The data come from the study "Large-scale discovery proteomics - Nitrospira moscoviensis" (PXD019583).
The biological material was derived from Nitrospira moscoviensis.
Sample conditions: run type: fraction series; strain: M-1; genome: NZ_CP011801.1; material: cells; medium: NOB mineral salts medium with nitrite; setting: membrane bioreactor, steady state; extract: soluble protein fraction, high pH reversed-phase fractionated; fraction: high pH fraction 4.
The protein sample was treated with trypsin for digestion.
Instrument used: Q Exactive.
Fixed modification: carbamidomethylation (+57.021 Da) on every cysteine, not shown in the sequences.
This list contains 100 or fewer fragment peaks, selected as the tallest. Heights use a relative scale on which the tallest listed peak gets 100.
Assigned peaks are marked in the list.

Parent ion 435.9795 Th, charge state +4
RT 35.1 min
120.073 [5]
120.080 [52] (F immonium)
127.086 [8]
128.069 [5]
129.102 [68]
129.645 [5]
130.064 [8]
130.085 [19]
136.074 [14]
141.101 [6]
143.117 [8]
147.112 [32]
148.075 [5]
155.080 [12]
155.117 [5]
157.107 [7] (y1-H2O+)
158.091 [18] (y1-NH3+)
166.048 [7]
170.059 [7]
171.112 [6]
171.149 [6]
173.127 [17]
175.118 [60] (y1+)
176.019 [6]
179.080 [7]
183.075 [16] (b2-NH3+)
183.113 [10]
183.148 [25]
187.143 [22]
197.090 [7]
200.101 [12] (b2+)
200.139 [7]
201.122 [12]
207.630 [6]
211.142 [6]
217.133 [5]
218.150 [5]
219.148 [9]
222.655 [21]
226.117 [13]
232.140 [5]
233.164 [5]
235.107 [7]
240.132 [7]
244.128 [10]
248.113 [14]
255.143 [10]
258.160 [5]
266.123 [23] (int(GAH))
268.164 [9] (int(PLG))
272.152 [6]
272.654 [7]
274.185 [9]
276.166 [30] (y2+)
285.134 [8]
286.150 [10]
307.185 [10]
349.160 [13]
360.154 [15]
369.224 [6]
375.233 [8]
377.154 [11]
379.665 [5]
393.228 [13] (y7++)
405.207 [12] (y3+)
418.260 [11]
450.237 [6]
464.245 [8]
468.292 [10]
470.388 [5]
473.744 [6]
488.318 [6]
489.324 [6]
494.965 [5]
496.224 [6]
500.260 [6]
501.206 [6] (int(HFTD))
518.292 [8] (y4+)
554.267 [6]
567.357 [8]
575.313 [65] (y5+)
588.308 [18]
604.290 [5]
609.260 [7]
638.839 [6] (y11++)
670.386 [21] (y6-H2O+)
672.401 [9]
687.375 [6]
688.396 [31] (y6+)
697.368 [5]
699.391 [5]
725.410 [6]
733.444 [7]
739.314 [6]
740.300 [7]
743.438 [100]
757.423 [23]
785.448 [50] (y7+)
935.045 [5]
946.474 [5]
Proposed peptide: AQGAHFTDKPLGLETR (99%)
Monoisotopic mass: 1739.8955 Da; Mass error: -3.8 ppm; Intensity explained: 33%; Bonds covered: 9 of 15; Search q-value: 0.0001; Species: Nitrospira moscoviensis; Residues whose order the peaks leave open: A1-Q2, G3-H5, F6-K9